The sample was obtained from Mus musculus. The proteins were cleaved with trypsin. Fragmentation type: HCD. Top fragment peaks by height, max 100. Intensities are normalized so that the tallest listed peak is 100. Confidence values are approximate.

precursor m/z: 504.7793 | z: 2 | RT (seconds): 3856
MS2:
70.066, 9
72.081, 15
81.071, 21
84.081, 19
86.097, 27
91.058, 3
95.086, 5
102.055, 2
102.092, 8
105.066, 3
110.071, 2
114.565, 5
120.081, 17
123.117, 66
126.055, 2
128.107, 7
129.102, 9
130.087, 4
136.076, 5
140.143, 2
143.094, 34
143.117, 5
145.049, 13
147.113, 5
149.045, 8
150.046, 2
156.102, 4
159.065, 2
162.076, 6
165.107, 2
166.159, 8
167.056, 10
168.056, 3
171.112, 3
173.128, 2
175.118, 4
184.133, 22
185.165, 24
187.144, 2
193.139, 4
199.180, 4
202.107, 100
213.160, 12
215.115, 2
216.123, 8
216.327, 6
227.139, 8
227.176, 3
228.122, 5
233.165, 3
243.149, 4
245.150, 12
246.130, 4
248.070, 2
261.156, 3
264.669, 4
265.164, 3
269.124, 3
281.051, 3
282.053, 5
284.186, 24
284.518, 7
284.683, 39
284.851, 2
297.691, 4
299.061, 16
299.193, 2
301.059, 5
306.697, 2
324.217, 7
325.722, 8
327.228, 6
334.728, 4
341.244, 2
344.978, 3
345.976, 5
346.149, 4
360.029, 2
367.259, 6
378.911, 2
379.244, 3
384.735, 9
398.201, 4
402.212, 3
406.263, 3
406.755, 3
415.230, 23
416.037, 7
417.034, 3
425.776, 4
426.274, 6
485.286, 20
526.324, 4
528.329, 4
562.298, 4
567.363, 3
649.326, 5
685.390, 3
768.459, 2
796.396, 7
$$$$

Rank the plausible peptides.
VLFSFPGNK
Reliability: very high

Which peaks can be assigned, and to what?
{"147.113": "y1+", "261.156": "y2+", "415.230": "y4+", "562.298": "y5+", "649.326": "y6+", "796.396": "y7+", "213.160": "b2+", "129.102": "y1-H2O+", "130.087": "y1-NH3+", "398.201": "y4-NH3+", "185.165": "a2+", "70.066": "imm P", "72.081": "imm V", "84.081": "imm K-NH3", "86.097": "imm L/I", "120.081": "imm F"}

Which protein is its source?
TRPM8 channel-associated factor 2 (Tcaf2, Q921K8), residues 167 to 175.